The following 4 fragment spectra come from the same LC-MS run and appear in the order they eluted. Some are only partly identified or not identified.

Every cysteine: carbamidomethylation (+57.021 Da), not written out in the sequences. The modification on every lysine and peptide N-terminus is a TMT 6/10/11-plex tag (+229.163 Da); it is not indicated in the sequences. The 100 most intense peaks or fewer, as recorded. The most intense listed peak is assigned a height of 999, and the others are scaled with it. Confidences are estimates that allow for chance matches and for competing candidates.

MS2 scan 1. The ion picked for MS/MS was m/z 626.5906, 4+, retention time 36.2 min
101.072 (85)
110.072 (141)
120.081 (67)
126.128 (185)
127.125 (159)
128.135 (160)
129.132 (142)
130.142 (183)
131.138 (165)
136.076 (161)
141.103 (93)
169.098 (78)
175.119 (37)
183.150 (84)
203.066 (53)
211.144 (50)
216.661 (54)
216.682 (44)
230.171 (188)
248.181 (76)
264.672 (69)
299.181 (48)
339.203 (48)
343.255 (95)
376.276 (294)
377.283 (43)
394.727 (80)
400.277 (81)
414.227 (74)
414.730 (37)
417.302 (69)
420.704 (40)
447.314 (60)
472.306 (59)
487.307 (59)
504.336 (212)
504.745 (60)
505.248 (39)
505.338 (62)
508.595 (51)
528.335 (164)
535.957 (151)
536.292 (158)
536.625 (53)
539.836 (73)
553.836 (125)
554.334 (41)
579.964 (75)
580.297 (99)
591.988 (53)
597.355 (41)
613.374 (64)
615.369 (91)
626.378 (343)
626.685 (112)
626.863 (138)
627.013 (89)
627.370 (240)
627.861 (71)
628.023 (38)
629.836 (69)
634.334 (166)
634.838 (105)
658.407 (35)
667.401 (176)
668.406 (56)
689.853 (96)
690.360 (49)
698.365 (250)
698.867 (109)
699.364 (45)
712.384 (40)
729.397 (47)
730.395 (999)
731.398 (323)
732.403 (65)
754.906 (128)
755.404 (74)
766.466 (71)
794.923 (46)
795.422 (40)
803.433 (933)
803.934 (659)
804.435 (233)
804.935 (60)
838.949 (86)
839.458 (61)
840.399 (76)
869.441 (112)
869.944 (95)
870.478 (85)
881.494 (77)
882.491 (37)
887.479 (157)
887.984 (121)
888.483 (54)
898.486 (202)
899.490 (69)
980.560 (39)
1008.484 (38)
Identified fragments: no ion series assigned
Rank 1: unknown

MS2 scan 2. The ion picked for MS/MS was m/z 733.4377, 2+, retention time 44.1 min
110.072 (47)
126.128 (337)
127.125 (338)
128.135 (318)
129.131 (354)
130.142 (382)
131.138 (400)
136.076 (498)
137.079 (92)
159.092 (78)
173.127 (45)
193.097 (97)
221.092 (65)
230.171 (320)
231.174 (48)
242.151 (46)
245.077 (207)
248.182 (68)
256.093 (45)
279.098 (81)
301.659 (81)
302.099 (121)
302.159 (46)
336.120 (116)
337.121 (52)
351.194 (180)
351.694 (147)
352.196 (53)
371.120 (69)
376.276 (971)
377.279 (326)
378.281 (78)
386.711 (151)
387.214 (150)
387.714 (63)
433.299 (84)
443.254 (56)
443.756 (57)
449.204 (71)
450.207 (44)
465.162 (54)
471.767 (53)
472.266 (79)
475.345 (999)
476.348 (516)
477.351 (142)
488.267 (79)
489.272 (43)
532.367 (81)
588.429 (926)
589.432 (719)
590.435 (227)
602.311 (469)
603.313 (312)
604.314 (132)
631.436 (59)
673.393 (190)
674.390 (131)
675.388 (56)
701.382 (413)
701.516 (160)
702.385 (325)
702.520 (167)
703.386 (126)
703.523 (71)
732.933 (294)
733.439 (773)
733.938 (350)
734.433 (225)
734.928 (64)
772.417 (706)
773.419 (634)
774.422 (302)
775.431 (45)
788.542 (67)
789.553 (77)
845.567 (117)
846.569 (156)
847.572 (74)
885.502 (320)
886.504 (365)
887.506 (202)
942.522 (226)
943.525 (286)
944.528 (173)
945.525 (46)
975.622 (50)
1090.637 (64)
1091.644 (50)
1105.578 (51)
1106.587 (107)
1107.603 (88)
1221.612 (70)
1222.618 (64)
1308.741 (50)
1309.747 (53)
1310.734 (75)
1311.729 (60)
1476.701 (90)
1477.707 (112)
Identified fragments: no ion series assigned
Rank 1: unassigned

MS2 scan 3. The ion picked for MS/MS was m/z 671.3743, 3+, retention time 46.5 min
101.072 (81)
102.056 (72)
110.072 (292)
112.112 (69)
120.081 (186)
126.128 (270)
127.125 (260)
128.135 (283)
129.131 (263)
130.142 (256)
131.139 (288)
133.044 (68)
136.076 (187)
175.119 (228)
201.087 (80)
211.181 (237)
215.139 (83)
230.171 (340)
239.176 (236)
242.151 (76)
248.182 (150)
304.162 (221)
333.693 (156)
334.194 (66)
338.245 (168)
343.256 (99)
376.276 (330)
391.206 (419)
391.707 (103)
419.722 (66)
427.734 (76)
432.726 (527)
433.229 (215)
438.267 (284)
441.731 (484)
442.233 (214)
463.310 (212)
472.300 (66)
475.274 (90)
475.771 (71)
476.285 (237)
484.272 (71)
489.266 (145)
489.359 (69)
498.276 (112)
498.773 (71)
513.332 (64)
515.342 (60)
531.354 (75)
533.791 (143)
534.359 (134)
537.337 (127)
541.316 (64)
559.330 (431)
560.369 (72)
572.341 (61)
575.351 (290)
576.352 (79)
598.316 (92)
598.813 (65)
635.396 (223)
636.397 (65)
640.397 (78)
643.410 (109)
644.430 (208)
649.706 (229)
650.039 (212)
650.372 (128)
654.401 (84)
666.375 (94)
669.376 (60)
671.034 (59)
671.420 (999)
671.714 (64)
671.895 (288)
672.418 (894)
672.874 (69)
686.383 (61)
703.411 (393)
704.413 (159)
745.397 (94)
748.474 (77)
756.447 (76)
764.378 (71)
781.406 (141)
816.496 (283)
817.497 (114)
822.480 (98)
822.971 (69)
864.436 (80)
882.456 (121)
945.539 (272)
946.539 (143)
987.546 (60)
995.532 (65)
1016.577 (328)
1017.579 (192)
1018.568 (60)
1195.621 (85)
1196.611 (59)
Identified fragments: y1 = 175.119 | y4 = 476.285 | y5 = 575.351 | y6 = 703.411 | y7 = 816.496 | y8 = 945.539 | y9 = 1016.577 | b2 = 438.267 | b3 = 537.337 | b4 = 666.375 | b4^2 = 333.693 | b5 = 781.406 | b5^2 = 391.206 | b6 = 882.456 | b6^2 = 441.731 | b7 = 995.532 | b7^2 = 498.276 | b8^2 = 533.791 | b9 = 1195.621 | b9^2 = 598.316 | y6-17 = 686.383 | b6-18 = 864.436 | b6-18^2 = 432.726 | b7-18^2 = 489.266 | internal-AE = 201.087 | internal-TL = 215.139 | internal-IQ = 242.151 | internal-AEIQ = 442.233 | Imm-Q = 101.072 | Imm-E = 102.056 | Imm-H = 110.072 | whole tag = 230.171 | reporter = 126.128 | reporter = 127.125 | reporter = 128.135 | reporter = 129.131 | reporter = 130.142 | reporter = 131.139 | b4^2 M+1 = 334.194 | b5^2 M+1 = 391.707 | b6-18^2 M+1 = 433.229 | b7^2 M+1 = 498.773 | y5 M+1 = 576.352 | b9^2 M+1 = 598.813 | y6 M+1 = 704.413 | y7 M+1 = 817.497 | y8 M+1 = 946.539 | y9 M+1 = 1017.579
Rank 1: AHVEDTLAEIQVSLTR selected as M+1 (very strong)

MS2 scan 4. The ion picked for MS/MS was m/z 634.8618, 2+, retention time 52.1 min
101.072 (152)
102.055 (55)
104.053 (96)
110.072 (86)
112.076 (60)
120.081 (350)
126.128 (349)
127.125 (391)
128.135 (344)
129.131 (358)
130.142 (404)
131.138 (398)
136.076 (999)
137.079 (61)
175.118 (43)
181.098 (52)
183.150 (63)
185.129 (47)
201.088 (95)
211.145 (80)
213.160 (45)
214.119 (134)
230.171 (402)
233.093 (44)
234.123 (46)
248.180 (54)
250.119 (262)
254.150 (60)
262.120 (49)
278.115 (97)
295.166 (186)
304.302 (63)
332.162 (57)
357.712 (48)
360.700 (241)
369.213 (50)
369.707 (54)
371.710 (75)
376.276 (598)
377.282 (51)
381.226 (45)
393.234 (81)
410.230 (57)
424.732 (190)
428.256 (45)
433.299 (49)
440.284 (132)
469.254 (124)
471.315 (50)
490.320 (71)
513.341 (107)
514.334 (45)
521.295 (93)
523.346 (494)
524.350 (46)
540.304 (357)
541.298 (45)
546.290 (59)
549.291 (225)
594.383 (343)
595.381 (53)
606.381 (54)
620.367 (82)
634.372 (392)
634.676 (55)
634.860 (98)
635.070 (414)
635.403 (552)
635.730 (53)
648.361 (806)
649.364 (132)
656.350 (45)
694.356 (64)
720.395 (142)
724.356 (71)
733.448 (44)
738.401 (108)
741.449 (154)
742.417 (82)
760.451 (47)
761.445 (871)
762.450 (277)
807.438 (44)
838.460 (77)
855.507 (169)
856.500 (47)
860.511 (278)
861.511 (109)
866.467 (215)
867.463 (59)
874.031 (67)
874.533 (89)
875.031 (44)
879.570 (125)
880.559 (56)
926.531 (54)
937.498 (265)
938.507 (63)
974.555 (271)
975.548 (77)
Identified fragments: y2 = 295.166 | b3 = 549.291 | b4 = 648.361 | b5 = 761.445 | b6 = 860.511 | b7 = 974.555 | a3 = 521.295 | a4 = 620.367 | a5 = 733.448 | precursor^2 = 634.860 | Imm-M = 104.053 | Imm-Y = 136.076 | whole tag = 230.171 | reporter = 126.128 | reporter = 127.125 | reporter = 128.135 | reporter = 129.131 | reporter = 130.142 | reporter = 131.138 | Imm-Y M+1 = 137.079 | b4 M+1 = 649.364 | b5 M+1 = 762.450 | b6 M+1 = 861.511
Rank 1: TSMVLVNYL (weak); else TSMVLVNYI (very weak)
The I/L forms fit the peaks equally well.

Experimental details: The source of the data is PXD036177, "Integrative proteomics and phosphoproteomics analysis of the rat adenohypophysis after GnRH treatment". Sampled organism(s): Rattus norvegicus. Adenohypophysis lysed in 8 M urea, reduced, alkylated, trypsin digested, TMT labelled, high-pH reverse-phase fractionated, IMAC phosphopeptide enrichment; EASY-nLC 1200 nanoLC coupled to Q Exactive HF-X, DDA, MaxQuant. Sample conditions: material: adenohypophysis; multiplexed conditions: negative control and GnRH (gonadorelin) treated. Proteins were subjected to digestion with trypsin. The data were collected using HCD fragmentation.